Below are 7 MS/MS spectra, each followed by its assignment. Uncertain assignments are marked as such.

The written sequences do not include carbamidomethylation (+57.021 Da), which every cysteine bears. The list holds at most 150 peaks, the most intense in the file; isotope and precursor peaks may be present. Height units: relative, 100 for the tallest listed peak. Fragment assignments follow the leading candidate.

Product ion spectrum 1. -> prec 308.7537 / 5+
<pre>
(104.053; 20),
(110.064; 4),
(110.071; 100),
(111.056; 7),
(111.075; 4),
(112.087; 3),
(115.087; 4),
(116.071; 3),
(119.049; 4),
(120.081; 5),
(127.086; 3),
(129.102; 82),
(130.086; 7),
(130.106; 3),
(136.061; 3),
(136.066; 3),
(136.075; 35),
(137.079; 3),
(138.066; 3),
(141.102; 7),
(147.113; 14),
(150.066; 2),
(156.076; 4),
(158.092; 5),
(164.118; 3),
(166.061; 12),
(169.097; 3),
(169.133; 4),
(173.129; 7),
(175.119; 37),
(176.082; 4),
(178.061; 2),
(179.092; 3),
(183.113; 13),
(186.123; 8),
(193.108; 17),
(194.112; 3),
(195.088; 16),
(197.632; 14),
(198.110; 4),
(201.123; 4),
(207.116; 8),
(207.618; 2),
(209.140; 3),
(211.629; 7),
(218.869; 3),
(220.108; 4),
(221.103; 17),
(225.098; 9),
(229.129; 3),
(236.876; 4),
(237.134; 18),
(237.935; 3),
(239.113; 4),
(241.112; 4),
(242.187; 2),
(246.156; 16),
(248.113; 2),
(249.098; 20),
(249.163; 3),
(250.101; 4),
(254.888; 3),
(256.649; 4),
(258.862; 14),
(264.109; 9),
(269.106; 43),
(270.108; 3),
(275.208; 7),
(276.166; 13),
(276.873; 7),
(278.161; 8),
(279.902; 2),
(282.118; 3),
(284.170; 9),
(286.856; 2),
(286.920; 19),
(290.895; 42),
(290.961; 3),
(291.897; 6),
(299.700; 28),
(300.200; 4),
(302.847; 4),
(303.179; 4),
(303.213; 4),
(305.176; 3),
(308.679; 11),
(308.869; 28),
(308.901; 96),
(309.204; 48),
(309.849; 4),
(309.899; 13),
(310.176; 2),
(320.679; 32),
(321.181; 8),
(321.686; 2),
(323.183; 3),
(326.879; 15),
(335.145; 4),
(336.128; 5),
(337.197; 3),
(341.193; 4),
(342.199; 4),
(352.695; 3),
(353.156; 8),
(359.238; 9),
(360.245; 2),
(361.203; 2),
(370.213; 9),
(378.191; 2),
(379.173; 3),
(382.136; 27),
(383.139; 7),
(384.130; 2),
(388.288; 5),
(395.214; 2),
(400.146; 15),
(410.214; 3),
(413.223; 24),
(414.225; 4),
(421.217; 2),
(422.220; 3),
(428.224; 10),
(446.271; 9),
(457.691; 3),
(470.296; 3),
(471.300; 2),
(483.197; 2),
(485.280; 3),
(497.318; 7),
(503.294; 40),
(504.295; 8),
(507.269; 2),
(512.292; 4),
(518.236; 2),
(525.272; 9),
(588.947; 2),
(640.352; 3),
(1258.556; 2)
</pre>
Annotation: immonium H 110.071; immonium H iso1 111.075; immonium R-NH3 112.087; y(1)-NH3 158.092; y(1) 175.119; y(3)-H2O++ 198.110; y(3)++ 207.116; y(3)++ iso1 207.618; a(2) 221.103; b(2) 249.098; b(2) iso1 250.101; y(4)++ 256.649; y(2) 276.166; y(5)++ 305.176; b(3) 336.128; y(3)-H2O 395.214; y(3) 413.223; y(3) iso1 414.225; b(9)-NH3++ 457.691; y(4) 512.292; b(5)-H2O 518.236
Candidate: [Gln->pyro-Glu]-QHSISHSNGPVHTR, very strong
Monoisotopic mass: 1538.7338 Da; Observed mass: 1538.732 Da; Stretches of unproven order: Q1-H2, I4-G9

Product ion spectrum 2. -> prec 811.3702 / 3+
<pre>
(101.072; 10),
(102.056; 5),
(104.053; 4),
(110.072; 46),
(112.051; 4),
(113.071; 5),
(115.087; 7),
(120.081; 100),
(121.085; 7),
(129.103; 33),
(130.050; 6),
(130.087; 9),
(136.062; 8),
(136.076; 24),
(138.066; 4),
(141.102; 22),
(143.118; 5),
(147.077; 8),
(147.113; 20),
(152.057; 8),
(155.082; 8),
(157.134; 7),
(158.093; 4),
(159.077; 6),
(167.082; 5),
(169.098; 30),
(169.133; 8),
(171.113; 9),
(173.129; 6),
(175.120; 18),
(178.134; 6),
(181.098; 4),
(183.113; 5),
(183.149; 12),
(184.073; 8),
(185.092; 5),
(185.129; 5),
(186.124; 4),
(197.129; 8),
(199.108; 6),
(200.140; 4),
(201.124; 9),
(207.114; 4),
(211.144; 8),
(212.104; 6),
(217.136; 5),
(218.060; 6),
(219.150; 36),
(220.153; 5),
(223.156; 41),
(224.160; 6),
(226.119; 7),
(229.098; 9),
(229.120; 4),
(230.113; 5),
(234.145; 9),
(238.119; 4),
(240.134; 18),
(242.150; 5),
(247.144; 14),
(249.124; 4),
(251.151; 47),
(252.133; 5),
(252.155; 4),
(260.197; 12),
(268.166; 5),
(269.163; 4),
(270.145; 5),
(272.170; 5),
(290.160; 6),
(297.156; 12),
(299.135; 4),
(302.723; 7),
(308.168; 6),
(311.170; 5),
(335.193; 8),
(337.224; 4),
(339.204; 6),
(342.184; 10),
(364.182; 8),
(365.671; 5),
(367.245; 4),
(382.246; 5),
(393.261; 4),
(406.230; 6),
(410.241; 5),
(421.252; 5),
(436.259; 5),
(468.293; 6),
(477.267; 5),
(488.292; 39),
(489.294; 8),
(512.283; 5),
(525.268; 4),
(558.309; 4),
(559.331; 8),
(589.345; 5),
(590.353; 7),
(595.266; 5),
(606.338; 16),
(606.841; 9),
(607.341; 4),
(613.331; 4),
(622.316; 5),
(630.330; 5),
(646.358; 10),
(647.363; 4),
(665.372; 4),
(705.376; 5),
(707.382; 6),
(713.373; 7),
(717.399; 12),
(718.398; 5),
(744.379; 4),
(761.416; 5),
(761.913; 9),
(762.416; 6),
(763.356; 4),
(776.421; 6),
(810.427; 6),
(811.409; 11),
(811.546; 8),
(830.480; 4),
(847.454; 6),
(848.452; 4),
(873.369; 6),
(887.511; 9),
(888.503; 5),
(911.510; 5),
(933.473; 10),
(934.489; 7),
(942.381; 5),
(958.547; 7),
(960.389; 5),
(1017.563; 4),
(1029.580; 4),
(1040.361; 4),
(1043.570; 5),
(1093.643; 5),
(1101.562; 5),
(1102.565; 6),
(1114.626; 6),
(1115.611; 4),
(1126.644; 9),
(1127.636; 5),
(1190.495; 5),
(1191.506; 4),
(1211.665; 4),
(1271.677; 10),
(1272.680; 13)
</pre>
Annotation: immonium M 104.053; immonium H 110.072; immonium F 120.081; immonium F iso1 121.085; y(1)-H2O 129.103; y(1)-NH3 130.087; immonium Y 136.076; y(1) 147.113; int(ASA-H2O) 212.104; a(2) 223.156; a(2) iso1 224.160; int(ASA) 230.113; int(PAA) 240.134; int(AGL) 242.150; b(2) 251.151; int(TPA-H2O) 252.133; b(2) iso1 252.155; y(2) 260.197; int(TPA) 270.145; int(PAAG) 297.156; int(PML) 342.184; b(3)-H2O 364.182; int(PAAGL) 410.241; y(4) 488.292; y(4) iso1 489.294; y(5) 559.331; b(6)-H3PO4 595.266; y(6) 646.358; y(6) iso1 647.363; y(7) 717.399; y(7) iso1 718.398; y(8) 830.480; b(8)-H3PO4 873.369; y(9) 887.511; y(19)-H3PO4++ 933.473; y(10) 958.547; b(9)-H3PO4 960.389; y(11) 1029.580; b(9)-H2O 1040.361; y(12) 1126.644
Candidate: HIMSGS[Phospho]YDSFTPAAGLASAPMLK, very weak; alternatively HIMS[Phospho]GSYDSFTPAAGLASAPMLK, very weak; alternatively HIMSGSYDSFT[Phospho]PAAGLASAPMLK, very weak; alternatively HIMSGSYDS[Phospho]FTPAAGLASAPMLK, very weak
Localization is not certain.
Observed mass: 2431.089 Da

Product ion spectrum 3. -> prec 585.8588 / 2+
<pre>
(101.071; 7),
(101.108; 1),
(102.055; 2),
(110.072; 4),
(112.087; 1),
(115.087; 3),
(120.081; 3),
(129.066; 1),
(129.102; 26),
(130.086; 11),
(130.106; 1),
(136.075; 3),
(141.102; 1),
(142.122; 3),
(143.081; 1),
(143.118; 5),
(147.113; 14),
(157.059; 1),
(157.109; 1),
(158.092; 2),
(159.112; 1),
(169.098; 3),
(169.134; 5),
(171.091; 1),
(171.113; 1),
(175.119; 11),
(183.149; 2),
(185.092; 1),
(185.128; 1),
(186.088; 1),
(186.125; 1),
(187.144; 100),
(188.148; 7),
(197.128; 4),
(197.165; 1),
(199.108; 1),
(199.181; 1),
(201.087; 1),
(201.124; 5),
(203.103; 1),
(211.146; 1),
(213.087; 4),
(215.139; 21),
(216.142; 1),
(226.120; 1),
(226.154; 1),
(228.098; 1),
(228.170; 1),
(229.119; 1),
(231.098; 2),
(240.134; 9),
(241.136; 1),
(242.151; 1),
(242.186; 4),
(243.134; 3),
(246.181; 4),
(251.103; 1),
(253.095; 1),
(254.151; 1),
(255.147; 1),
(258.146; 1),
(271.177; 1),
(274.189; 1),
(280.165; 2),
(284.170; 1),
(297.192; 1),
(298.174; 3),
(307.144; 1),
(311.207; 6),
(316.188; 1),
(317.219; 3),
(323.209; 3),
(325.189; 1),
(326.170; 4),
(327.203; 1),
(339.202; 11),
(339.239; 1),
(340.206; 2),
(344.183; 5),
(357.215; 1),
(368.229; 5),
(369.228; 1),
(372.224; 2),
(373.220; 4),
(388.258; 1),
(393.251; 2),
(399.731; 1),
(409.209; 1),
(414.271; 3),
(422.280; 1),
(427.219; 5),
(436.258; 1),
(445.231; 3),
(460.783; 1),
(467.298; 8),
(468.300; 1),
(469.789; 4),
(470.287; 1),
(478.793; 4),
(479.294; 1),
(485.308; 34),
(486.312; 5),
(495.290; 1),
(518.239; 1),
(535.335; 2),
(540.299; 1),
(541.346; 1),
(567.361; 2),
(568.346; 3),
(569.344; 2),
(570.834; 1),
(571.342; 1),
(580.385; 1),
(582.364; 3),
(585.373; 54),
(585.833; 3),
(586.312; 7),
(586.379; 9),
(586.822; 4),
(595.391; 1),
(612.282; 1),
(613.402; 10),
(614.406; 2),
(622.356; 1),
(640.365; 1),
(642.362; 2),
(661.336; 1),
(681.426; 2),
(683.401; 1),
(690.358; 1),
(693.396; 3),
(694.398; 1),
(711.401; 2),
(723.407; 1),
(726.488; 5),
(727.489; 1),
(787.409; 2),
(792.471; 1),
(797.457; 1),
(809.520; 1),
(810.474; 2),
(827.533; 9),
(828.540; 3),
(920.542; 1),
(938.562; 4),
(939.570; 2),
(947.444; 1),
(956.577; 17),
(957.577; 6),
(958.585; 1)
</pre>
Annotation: immonium K 101.108; immonium E 102.055; int(AA-CO) 115.087; y(1)-H2O 129.102; y(1)-NH3 130.086; y(1)-H2O iso1 130.106; int(PA-CO) 141.102; int(AA) 143.081; int(AV-CO) 143.118; y(1) 147.113; int(PA) 169.098; int(AV) 171.113; a(2) 187.144; a(2) iso1 188.148; b(2)-H2O 197.128; int(ET-CO) 203.103; int(ET-H2O) 213.087; b(2) 215.139; b(2) iso1 216.142; int(KP) 226.154; y(2)-H2O 228.170; int(ET) 231.098; int(PAA) 240.134; int(PAA) iso1 241.136; int(AAV) 242.151; int(LK) 242.186; int(IE) 243.134; y(2) 246.181; int(KPA) 297.192; a(3) 316.188; y(3) 317.219; b(3)-H2O 326.170; int(PAAV) 339.202; int(LKP) 339.239; int(PAAV) iso1 340.206; b(3) 344.183; int(KPAA) 368.229; y(4) 388.258; y(8)++ 414.271; b(4)-H2O 427.219; b(4) 445.231; y(9)-H2O++ 469.789; y(9)-H2O++ iso1 470.287; y(9)++ 478.793; y(9)++ iso1 479.294; y(5) 485.308; y(5) iso1 486.312; y(10)++ 535.335; b(5)-H2O 540.299; y(6) 613.402; y(6) iso1 614.406; y(7) 726.488; y(7) iso1 727.489; y(8)-H2O 809.520; y(8) 827.533; y(8) iso1 828.540; y(9)-H2O 938.562; y(9)-H2O iso1 939.570; y(9) 956.577; y(9) iso1 957.577; y(9) iso2 958.585
Candidate: TIETLKPAAVK, very strong
Monoisotopic mass: 1169.7020 Da; Observed mass: 1169.703 Da; Stretches of unproven order: none

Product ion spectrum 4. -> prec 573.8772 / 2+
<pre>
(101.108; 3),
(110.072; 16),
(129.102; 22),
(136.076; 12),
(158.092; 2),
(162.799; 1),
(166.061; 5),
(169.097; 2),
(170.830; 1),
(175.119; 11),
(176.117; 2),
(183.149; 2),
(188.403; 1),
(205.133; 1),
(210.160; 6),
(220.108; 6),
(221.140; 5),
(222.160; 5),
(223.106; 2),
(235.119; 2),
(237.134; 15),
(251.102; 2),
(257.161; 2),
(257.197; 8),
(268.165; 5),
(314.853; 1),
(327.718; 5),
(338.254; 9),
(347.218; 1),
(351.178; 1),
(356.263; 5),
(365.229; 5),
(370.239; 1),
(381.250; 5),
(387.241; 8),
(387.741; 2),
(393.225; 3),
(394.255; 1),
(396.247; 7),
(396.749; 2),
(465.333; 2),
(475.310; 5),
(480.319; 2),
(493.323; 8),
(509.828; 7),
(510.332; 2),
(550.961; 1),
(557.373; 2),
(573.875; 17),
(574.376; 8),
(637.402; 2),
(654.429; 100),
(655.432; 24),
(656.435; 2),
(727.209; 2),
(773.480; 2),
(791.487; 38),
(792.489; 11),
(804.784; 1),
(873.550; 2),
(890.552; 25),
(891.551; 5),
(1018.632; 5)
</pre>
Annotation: a(1) 101.108; immonium H 110.072; y(1)-NH3 158.092; int(PA) 169.097; y(1) 175.119; int(HP) 235.119; int(VH) 237.134; y(2)-NH3 257.161; b(2) 257.197; int(PAV) 268.165; y(6)++ 327.718; b(3)-H2O 338.254; b(3) 356.263; int(KVH) 365.229; y(3)-NH3 370.239; int(PAVI) 381.250; y(7)++ 396.247; y(7)++ iso1 396.749; b(4)-H2O 475.310; int(PAVIV) 480.319; b(4) 493.323; y(9)++ 509.828; y(9)++ iso1 510.332; y(5) 557.373; p++ 573.875; p++ iso1 574.376; y(6)-NH3 637.402; y(6) 654.429; y(6) iso1 655.432; y(6) iso2 656.435; y(7) 791.487; y(7) iso1 792.489; y(8) 890.552; y(8) iso1 891.551
Candidate: KKVHPAVIVR, very strong
Monoisotopic mass: 1145.7397 Da; Observed mass: 1145.740 Da; Stretches of unproven order: A6-V9

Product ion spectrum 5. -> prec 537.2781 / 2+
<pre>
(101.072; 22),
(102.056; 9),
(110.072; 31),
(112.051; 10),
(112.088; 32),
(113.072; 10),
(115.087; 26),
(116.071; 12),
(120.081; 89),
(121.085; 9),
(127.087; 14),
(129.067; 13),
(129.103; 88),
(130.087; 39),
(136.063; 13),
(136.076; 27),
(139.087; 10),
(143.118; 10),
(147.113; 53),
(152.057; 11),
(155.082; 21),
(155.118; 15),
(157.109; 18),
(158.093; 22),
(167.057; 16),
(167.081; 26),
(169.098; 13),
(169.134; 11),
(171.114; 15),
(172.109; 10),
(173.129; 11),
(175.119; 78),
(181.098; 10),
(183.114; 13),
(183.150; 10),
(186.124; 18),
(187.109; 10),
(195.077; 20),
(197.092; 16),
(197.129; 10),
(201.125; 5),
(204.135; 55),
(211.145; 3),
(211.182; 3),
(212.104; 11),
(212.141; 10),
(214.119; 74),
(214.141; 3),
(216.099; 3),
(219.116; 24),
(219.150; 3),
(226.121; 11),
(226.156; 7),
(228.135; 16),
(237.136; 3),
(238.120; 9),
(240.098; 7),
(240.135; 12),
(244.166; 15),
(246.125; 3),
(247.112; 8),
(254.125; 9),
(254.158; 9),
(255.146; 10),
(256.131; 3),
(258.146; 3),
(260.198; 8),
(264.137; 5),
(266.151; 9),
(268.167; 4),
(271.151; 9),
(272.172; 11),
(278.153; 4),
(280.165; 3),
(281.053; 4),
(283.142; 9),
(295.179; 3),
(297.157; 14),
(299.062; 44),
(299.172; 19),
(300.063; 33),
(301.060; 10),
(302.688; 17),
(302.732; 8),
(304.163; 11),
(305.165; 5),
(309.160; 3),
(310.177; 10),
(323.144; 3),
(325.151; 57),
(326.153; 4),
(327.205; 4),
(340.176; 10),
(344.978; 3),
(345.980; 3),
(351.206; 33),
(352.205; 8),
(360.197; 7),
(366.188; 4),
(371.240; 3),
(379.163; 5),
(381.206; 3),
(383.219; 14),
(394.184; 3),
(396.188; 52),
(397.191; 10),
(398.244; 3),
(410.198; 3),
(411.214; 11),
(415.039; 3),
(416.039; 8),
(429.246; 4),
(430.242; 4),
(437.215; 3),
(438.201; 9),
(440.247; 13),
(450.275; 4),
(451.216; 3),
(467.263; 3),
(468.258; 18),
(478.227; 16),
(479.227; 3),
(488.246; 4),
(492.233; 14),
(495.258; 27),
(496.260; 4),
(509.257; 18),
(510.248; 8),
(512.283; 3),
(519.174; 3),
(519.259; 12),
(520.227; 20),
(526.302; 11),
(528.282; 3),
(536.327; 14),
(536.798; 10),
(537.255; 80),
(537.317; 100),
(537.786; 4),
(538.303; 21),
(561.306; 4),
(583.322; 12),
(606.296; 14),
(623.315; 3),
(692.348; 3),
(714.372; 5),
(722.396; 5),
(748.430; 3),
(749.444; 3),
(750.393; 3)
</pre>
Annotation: y(1)-H2O 129.103; y(1)-NH3 130.087; y(1) 147.113; b(2)-CH4SO 183.114; y(2)-H2O 186.124; y(2)-NH3 187.109; y(2) 204.135; a(2) 219.116; b(2) 247.112; y(3)-NH3 258.146; b(3) 360.197; y(5) 429.246; y(6) 526.302; y(7) 583.322
Candidate: M[Oxidation]VLMGPPGAGK, strong
Monoisotopic mass: 1072.5409 Da; Observed mass: 1072.542 Da; Stretches of unproven order: M1-V2, P7-A9

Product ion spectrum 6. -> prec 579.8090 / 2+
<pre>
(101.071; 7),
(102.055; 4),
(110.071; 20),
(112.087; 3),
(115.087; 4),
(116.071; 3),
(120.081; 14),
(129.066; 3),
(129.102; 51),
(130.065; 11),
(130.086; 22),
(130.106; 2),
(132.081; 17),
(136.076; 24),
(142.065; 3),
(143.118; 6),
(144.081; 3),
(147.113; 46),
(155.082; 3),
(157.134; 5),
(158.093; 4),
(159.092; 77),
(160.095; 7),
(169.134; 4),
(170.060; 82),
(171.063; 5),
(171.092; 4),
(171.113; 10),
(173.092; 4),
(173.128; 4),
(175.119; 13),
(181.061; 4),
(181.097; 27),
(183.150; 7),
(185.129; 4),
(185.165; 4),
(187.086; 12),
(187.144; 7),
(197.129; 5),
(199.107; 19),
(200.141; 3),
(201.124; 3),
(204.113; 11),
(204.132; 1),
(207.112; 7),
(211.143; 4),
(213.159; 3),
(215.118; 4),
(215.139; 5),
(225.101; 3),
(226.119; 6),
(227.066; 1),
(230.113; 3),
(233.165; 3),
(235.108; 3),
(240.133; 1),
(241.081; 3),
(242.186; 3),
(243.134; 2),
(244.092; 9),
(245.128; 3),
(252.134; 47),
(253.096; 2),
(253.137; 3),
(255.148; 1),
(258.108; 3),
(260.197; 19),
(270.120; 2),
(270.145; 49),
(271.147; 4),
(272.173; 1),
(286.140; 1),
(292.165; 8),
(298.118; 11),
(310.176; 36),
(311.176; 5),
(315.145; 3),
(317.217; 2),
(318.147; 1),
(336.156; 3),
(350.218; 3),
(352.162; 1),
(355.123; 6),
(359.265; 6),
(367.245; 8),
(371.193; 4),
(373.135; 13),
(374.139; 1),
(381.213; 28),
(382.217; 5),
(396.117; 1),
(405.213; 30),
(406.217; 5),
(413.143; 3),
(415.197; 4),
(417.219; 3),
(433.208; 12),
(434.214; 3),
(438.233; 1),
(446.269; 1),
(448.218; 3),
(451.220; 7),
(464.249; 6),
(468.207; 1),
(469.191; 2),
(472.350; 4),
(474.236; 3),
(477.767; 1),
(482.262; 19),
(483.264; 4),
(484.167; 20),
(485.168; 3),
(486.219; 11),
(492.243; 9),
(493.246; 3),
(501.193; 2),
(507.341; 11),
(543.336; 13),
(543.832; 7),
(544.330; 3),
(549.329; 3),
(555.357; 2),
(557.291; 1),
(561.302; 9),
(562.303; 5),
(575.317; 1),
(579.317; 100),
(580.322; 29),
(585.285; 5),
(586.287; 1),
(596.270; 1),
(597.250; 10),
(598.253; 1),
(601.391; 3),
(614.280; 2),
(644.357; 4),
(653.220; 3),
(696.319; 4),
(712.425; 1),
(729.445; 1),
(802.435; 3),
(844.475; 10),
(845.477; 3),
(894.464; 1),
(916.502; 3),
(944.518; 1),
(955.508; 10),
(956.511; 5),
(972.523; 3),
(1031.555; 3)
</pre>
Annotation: immonium Q 101.071; immonium E 102.055; y(1)-H2O 129.102; y(1)-NH3 130.086; y(1)-H2O iso1 130.106; y(1) 147.113; immonium W 159.092; immonium W iso1 160.095; y(2)-H2O 242.186; y(2) 260.197; b(2)-NH3 298.118; b(2) 315.145; y(3) 359.265; b(3)-NH3 413.143; y(4) 472.350; y(8)-H2O++ 477.767; y(5) 601.391; y(6)-NH3 712.425; y(6) 729.445; y(7) 844.475; y(7) iso1 845.477; y(8)-NH3 955.508; y(8)-NH3 iso1 956.511
Candidate: WQDQELVIK, very strong
Monoisotopic mass: 1157.6081 Da; Observed mass: 1157.603 Da; Stretches of unproven order: W1-Q2

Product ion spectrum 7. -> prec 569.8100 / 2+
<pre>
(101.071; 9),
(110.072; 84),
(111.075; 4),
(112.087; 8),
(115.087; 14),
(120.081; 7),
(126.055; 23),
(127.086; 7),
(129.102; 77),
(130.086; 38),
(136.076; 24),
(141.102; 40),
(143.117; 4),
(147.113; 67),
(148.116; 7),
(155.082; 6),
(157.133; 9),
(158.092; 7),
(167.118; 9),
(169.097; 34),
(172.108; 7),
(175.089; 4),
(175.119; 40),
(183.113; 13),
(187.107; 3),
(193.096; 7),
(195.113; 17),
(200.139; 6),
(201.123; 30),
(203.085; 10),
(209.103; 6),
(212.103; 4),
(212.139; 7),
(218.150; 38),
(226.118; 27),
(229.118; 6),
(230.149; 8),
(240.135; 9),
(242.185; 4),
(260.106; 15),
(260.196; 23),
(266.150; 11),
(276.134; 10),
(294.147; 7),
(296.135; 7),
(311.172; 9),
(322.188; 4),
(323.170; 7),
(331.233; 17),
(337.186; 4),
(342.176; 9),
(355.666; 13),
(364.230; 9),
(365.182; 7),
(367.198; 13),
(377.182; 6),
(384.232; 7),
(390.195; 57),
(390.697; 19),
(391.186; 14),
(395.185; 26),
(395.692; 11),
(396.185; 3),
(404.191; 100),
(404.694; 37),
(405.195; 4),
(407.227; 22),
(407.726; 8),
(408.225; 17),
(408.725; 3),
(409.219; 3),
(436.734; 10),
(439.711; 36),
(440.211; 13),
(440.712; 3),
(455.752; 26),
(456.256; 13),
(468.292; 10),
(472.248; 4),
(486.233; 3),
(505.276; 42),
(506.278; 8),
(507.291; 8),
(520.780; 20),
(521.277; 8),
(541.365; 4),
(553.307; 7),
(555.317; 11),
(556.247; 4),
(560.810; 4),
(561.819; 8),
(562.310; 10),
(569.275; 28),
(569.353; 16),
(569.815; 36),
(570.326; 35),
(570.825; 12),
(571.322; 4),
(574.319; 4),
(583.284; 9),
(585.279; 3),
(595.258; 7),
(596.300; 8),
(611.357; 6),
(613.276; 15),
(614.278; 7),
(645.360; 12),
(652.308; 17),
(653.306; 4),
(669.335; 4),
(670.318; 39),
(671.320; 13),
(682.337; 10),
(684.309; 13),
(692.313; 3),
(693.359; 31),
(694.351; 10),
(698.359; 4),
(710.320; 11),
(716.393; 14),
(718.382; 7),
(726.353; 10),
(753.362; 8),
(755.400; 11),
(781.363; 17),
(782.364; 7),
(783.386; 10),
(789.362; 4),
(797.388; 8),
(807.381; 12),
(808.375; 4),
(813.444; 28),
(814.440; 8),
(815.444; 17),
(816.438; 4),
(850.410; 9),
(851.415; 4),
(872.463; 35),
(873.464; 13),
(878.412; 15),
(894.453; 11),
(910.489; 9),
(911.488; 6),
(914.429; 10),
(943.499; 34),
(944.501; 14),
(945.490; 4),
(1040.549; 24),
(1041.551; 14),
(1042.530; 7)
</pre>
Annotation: y(1)-H2O 129.102; y(1)-NH3 130.086; y(1) 147.113; y(1) iso1 148.116; y(2)-H2O 200.139; a(2) 201.123; y(2) 218.150; b(2) 229.118; y(9)++ 407.227; y(9)++ iso1 407.726; y(10)++ 455.752; y(10)++ iso1 456.256; p-H2O++ 560.810; y(6) 574.319; y(7) 645.360; y(8) 716.393; y(9) 813.444; y(9) iso1 814.440; y(10) 910.489; y(10) iso1 911.488
Candidate: EVPPAAAVADAK, very strong
Monoisotopic mass: 1137.6030 Da; Observed mass: 1137.605 Da; Stretches of unproven order: E1-V2, A7-D10

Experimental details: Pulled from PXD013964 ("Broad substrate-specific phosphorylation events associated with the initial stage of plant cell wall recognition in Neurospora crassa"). The sample under study is from Neurospora crassa. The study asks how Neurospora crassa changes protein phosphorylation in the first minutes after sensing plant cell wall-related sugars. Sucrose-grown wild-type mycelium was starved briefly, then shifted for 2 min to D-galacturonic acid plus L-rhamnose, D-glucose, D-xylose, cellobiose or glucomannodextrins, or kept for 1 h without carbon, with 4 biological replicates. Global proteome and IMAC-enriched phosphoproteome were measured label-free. For digestion, trypsin was used. The peptides were measured on Q Exactive.